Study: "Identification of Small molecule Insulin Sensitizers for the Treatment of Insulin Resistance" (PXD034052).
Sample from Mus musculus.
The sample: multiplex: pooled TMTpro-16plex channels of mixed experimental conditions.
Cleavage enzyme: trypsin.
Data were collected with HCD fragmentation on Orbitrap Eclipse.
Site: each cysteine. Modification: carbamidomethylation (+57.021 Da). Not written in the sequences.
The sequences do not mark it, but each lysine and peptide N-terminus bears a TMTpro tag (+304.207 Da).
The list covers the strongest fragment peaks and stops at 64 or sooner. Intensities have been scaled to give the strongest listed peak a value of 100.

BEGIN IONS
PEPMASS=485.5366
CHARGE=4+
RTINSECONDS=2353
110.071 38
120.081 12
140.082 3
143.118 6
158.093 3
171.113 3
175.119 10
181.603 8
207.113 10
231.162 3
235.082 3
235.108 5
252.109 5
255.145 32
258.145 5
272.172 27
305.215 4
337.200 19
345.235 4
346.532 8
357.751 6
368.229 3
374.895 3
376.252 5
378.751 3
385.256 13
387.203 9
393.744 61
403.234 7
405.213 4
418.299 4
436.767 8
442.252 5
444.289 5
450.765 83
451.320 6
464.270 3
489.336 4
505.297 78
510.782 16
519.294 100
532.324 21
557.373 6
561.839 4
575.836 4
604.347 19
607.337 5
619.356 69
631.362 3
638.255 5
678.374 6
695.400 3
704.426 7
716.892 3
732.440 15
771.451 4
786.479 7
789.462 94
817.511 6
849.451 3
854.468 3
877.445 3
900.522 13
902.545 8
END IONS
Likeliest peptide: RLPN(deam)NHIGISFIPR [near certain]
PTMs: deamidation on N4 | Chemical formula: C82[13C]7H144N24[15N]2O22 | Monoisotopic mass: 1938.1124 Da | Mass error: +2.5 ppm | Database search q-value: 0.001 | Species: Mus musculus | Observed mass: 1938.117 Da | Residues the ladder does not order: L2-N4
Peak identities:
- imm. H, 110.071
- imm. F, 120.081
- internal-IG-CO, 143.118
- y1-NH3, 158.093
- internal-IG, 171.113
- y1, 175.119
- internal-SF-CO, 207.113
- b1 2+, 231.162
- internal-SF, 235.108
- internal-NH, 252.109
- y2-NH3, 255.145
- internal-GIS, 258.145
- y2, 272.172
- tag ion, 305.215
- b6 3+, 346.532
- y3-NH3, 368.229
- y3, 385.256
- b4 2+, 393.744
- b8 3+, 403.234
- internal-GISF, 405.213
- b5-NH3 2+, 442.252
- b5 2+, 450.765
- b6-NH3 2+, 510.782
- b6 2+, 519.294
- y4, 532.324
- b2-NH3, 557.373
- b7 2+, 575.836
- b8 2+, 604.347
- y5, 619.356
- b10-H2O 2+, 695.400
- y6, 732.440
- y7-H2O, 771.451
- b4, 786.479
- y7, 789.462
- b5, 900.522
- y8, 902.545